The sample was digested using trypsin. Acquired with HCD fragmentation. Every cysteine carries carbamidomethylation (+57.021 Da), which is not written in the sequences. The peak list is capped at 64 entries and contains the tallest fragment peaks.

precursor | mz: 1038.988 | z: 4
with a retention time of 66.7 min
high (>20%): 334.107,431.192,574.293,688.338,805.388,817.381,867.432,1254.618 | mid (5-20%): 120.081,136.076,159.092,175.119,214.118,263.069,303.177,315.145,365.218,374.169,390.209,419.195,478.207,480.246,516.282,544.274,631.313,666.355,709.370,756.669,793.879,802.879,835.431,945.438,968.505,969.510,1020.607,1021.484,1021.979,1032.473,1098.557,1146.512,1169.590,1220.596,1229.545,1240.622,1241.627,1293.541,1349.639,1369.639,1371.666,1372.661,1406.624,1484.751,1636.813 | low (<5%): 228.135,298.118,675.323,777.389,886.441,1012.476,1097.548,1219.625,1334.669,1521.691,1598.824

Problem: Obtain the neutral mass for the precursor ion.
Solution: The neutral mass is 4151.923 Da, from (m/z − 1.00728) × 4.

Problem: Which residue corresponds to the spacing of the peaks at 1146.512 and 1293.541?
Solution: The gap amounts to 147.029; the matching residue is methionine (M) with oxidation at residue mass 147.035.

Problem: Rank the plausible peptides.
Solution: [-17.0265]-QVYGLNFASKEEATTFSNAM[+15.9949]LFALNIM[+15.9949]NSQEGGPSSQR
Estimated confidence: 99%

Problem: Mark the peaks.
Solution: 175.119 [y1 +R], 303.177 [y2 +Q], 390.209 [y3 +S], 574.293 [y5 +PS], 631.313 [y6 +G], 688.338 [y7 +G], 817.381 [y8 +E], 945.438 [y9 +Q], 1032.473 [y10 +S], 1146.512 [y11 +N], 1293.541 [y12 +M[+15.9949]], 1406.624 [y13 +I], 374.169 [b3 +[-17.0265]-QVY], 431.192 [b4 +G], 544.274 [b5 +L], 805.388 [b7 +NF], 1220.596 [b11], 1349.639 [b12 +E], 675.323 [b12(2+)], 1021.484 [b19(2+)], 1229.545 [y12-64], 802.879 [b15-18(2+)], 1012.476 [b19-18(2+)], 516.282 [a5], 777.389 [a7], 228.135 [LN internal], 120.081 [immonium F], 136.076 [immonium Y], 1021.979 [b19(2+) M+1]